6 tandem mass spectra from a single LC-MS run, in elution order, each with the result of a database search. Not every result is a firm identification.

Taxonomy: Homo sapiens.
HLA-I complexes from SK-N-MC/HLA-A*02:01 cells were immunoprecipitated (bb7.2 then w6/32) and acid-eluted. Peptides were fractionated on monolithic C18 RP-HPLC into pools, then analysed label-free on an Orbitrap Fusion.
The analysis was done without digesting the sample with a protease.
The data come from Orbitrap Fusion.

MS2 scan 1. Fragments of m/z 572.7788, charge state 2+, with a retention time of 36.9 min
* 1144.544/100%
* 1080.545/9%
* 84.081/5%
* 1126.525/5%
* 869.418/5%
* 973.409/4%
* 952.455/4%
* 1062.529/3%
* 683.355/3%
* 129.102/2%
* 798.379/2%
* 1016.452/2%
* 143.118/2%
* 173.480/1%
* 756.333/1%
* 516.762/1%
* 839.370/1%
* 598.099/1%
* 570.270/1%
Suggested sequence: KM[+15.9949]ADMYTRL
Estimated probability: 0.90
Mods: oxidation on M2
Backbone bonds with an ion: 4 of 8
Taxon: Homo sapiens
Assigned peaks:
m/z 84.081: imm(K-NH3)
m/z 683.355: y5
m/z 798.379: y6
m/z 869.418: y7
m/z 952.455: y8-CH4SO
m/z 1016.452: y8
m/z 1144.544: parent

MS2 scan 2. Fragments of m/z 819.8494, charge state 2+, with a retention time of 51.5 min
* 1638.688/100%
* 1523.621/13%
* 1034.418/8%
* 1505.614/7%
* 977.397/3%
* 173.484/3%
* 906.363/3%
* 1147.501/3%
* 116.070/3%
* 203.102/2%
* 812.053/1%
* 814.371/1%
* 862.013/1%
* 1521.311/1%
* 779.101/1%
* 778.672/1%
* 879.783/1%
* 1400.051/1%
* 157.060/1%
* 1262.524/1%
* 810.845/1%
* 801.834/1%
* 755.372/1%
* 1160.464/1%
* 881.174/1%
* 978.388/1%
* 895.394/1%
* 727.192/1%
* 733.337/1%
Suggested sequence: AMM[+15.9949]HGGTGFAGIDSSSP
Estimated probability: 0.45
Competing matches: AM[+15.9949]MHGGTGFAGIDSSSP (0.45)
Too few site-determining ions to place the modification firmly.
Taxon: Homo sapiens
Assigned peaks (best match):
m/z 116.070: y1
m/z 203.102: y2
m/z 733.337: y8
m/z 810.845: parent-H2O 2+
m/z 906.363: b9
m/z 977.397: b10
m/z 1034.418: b11
m/z 1147.501: b12
m/z 1262.524: b13
m/z 1505.614: b16-H2O
m/z 1523.621: b16
m/z 1638.688: parent

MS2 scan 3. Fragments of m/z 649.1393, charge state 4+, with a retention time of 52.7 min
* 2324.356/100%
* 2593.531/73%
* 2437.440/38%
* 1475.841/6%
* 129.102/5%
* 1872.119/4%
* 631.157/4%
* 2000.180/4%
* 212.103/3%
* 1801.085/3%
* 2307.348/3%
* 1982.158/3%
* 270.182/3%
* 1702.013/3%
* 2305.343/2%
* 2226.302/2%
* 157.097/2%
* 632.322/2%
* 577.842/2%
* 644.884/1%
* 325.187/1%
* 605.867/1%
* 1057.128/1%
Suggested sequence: GVLPNIQAVLLPKKTESHHKAKGK
Estimated probability: 0.90
Mods: none
Backbone bonds with an ion: 8 of 23
Assigned peaks:
m/z 129.102: a2
m/z 157.097: b2
m/z 212.103: internal PN
m/z 270.182: b3
m/z 325.187: internal LPN
m/z 644.884: parent-NH3 4+
m/z 1057.128: y19 2+
m/z 1475.841: y13
m/z 1702.013: b16
m/z 1801.085: y16
m/z 1872.119: y17
m/z 1982.158: y18-H2O
m/z 2000.180: y18
m/z 2307.348: y21-NH3
m/z 2324.356: y21
m/z 2437.440: y22
m/z 2593.531: parent

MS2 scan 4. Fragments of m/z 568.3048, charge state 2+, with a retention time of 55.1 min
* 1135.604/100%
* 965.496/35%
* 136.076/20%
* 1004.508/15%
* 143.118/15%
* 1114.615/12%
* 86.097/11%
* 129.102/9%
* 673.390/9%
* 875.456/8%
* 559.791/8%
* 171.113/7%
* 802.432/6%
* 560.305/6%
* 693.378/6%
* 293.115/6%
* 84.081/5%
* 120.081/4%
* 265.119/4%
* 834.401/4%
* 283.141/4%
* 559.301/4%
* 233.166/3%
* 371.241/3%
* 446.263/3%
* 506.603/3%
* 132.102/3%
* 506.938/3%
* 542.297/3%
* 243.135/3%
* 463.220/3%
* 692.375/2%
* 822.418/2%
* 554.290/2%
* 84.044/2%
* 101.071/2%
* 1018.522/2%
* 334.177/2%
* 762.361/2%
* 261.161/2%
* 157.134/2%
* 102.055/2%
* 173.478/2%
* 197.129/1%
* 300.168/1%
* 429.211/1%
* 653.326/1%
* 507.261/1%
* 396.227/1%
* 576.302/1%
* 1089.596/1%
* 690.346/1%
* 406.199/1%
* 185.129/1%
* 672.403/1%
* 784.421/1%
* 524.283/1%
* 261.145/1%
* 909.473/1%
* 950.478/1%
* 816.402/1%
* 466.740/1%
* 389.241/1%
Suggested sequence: AVYELNGKEL
Estimated probability: 0.99
Mods: none
Backbone bonds with an ion: 8 of 9
Taxon: Homo sapiens
Assigned peaks:
m/z 84.044: imm(E-H2O)
m/z 84.081: imm(K-NH3)
m/z 86.097: imm(L/I)
m/z 102.055: imm(E)
m/z 132.102: y1
m/z 136.076: imm(Y)
m/z 143.118: a2
m/z 171.113: b2
m/z 243.135: y2-H2O
m/z 261.145: y2
m/z 265.119: internal YE-CO
m/z 293.115: internal YE
m/z 300.168: internal NGK
m/z 334.177: b3
m/z 389.241: y3
m/z 406.199: internal YEL
m/z 429.211: internal NGKE
m/z 446.263: y4
m/z 463.220: b4
m/z 542.297: y5-H2O
m/z 559.301: parent-H2O 2+
m/z 559.791: parent-NH3 2+
m/z 560.305: y5
m/z 576.302: b5
m/z 673.390: y6
m/z 690.346: b6
m/z 784.421: y7-H2O
m/z 802.432: y7
m/z 965.496: y8
m/z 1004.508: b9
m/z 1135.604: parent

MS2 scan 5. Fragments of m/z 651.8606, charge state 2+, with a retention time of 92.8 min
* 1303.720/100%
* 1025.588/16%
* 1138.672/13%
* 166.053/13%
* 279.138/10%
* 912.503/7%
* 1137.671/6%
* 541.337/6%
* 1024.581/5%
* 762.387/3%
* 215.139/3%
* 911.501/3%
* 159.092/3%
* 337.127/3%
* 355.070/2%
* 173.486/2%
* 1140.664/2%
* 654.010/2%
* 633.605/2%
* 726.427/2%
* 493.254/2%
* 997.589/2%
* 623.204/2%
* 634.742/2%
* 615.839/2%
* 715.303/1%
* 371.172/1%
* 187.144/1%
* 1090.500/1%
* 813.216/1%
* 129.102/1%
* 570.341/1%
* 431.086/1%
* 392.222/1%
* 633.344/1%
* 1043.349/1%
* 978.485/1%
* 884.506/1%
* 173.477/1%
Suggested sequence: KLGELPSWILM[+15.9949]
Estimated probability: 0.90
Mods: oxidation on M11
Backbone bonds with an ion: 4 of 10
Taxon: Homo sapiens
Assigned peaks:
m/z 159.092: imm(W)
m/z 166.053: y1
m/z 215.139: y2-CH4SO
m/z 279.138: y2
m/z 371.172: internal PSW
m/z 392.222: y3
m/z 541.337: b5
m/z 762.387: y6
m/z 911.501: b8
m/z 1024.581: b9
m/z 1137.671: b10

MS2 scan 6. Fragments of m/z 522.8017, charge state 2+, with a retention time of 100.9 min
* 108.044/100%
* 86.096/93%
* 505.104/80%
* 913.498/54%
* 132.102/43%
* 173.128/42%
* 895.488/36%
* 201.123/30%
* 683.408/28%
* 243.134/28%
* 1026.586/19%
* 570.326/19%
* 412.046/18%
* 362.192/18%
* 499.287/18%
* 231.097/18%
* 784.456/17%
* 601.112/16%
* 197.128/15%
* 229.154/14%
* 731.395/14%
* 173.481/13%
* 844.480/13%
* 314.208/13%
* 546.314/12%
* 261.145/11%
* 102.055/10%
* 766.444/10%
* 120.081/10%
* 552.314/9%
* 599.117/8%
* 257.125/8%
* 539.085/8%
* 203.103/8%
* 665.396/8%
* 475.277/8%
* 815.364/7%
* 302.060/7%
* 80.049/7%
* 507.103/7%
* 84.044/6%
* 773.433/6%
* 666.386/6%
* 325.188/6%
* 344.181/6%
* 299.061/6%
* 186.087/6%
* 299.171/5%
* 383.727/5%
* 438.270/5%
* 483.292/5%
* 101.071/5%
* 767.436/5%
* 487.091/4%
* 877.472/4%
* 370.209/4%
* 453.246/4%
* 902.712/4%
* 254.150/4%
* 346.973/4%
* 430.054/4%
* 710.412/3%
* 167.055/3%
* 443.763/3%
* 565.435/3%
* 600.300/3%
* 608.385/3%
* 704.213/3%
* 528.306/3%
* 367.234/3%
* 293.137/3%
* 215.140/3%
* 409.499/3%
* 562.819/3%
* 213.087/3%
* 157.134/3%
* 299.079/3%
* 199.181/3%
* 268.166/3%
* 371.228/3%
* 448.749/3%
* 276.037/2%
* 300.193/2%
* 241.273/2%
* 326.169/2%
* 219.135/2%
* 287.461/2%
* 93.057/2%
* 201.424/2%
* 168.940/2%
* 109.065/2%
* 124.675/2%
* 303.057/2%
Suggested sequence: SLIGQALTEI
Estimated probability: 0.99
Mods: none
Backbone bonds with an ion: 8 of 9
Taxon: Homo sapiens
Assigned peaks:
m/z 84.044: imm(E-H2O)
m/z 86.096: imm(L/I)
m/z 101.071: imm(Q)
m/z 102.055: imm(E)
m/z 132.102: y1
m/z 173.128: a2
m/z 186.087: internal GQ
m/z 197.128: internal LT-H2O
m/z 201.123: b2
m/z 203.103: internal TE-CO
m/z 213.087: internal TE-H2O
m/z 215.140: internal LT
m/z 231.097: internal TE
m/z 243.134: y2-H2O
m/z 257.125: internal GQA
m/z 261.145: y2
m/z 299.171: internal IGQ
m/z 314.208: b3
m/z 344.181: y3-H2O
m/z 362.192: y3
m/z 370.209: internal IGQA
m/z 371.228: b4
m/z 475.277: y4
m/z 499.287: b5
m/z 528.306: y5-H2O
m/z 546.314: y5
m/z 552.314: b6-H2O
m/z 570.326: b6
m/z 665.396: b7-H2O
m/z 666.386: b7-NH3
m/z 683.408: b7
m/z 731.395: y7
m/z 766.444: b8-H2O
m/z 767.436: b8-NH3
m/z 784.456: b8
m/z 844.480: y8
m/z 895.488: b9-H2O
m/z 913.498: b9